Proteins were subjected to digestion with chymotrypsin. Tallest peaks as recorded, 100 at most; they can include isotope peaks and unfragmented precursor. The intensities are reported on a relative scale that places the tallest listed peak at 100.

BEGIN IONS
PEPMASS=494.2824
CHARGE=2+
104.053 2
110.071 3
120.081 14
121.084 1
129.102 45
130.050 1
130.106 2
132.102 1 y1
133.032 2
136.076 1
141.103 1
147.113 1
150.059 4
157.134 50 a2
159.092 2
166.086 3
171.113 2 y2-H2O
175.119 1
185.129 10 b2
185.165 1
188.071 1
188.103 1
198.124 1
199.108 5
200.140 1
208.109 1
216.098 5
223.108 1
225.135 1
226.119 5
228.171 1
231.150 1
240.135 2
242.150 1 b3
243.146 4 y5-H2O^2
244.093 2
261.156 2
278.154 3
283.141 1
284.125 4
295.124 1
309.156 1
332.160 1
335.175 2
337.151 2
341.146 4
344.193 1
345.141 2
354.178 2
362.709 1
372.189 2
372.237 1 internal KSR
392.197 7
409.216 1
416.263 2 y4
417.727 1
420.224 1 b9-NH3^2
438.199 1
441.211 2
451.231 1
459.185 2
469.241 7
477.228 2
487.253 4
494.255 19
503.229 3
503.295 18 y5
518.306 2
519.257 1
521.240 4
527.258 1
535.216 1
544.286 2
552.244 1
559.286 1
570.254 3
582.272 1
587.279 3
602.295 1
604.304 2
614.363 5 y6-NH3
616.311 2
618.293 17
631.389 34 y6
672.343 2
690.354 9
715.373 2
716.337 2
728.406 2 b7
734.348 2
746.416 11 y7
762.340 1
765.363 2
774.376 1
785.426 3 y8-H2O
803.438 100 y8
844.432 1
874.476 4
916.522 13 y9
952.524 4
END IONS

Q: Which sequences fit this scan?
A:
1. AIGDKSRAGL (99%)

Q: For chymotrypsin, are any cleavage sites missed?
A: The peptide contains none.

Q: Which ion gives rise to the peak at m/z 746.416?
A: The peak at m/z 746.416 belongs to y7, i.e. the last 7 residues (DKSRAGL), charge 1+.